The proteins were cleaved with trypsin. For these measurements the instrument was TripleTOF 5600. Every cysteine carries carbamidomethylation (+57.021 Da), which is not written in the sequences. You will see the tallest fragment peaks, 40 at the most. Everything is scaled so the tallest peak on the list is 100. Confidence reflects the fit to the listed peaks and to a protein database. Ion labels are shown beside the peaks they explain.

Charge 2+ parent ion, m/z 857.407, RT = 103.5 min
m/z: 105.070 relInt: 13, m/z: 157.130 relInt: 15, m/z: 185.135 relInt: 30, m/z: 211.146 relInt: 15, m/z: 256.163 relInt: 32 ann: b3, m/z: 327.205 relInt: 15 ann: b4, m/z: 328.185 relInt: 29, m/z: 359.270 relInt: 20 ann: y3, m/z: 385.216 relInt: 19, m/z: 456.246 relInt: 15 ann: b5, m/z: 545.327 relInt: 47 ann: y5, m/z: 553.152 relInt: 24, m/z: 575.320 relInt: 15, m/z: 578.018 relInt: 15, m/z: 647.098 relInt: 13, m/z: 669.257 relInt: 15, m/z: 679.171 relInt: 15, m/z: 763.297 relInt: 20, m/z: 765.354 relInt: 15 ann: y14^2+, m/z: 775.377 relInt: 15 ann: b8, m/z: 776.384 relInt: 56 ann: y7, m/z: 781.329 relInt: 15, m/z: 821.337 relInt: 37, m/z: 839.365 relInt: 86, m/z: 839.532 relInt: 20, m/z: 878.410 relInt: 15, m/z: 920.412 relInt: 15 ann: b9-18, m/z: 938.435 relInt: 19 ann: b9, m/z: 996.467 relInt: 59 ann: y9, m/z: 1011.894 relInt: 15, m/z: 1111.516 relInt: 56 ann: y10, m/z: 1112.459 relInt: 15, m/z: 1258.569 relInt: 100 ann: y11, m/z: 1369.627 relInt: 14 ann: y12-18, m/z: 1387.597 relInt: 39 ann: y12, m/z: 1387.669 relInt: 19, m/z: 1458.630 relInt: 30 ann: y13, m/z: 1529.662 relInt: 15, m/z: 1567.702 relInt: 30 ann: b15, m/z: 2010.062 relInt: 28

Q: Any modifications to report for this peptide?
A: No modifications to list.

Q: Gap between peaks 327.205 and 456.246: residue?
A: Taking the difference yields 129.041, in agreement with glutamate (E), residue mass 129.043.

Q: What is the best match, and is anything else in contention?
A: LAAAEFDGYCAGELVK, probability 99%